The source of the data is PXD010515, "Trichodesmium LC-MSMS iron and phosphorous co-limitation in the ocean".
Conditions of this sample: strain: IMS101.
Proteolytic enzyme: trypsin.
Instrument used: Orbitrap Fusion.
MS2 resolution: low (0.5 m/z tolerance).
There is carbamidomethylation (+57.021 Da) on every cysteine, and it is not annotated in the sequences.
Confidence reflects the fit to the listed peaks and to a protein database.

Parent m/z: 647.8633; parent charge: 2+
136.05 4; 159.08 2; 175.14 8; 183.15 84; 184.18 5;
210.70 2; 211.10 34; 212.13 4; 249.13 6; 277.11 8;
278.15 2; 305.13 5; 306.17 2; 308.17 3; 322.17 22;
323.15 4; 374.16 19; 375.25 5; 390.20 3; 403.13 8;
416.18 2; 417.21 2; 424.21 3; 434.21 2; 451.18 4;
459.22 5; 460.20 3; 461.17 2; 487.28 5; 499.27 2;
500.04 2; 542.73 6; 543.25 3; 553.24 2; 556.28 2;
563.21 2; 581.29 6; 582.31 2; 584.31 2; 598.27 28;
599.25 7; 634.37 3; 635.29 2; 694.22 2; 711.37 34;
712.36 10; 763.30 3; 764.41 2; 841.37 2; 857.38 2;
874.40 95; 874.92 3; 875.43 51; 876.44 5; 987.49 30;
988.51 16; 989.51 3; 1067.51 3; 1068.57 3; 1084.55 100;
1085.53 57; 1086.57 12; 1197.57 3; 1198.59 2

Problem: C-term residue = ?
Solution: Arginine (R)

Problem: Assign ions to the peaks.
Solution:
- 1084.55: y(8)+
- 874.40: y(6)+
- 183.15: a(2)+
- 1085.53: y(8)+ 13C
- 711.37: y(5)+
- 211.10: b(2)+
- 987.49: y(7)+
- 598.27: y(4)+
- 322.17: y(2)+
- 988.51: y(7)+ 13C
- 712.36: y(5)+ 13C
- 175.14: y(1)+
- 599.25: y(4)+ 13C
- 581.29: y(4)-NH3+
- 542.73: y(8)++
- 305.13: y(2)-NH3+
- 451.18: y(3)+
- 136.05: immonium Y
- 1067.51: y(8)-NH3+
- 1197.57: y(9)+
- 308.17: b(3)+
- 1068.57: y(8)-NH3+ 13C
- 1198.59: y(9)+ 13C
- 582.31: y(4)-NH3+ 13C
- 857.38: y(6)-NH3+
- 556.28: a(5)+
- 434.21: y(3)-NH3+
- 584.31: b(5)+

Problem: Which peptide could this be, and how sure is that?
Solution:
* PLPLYIFEFR - 0.99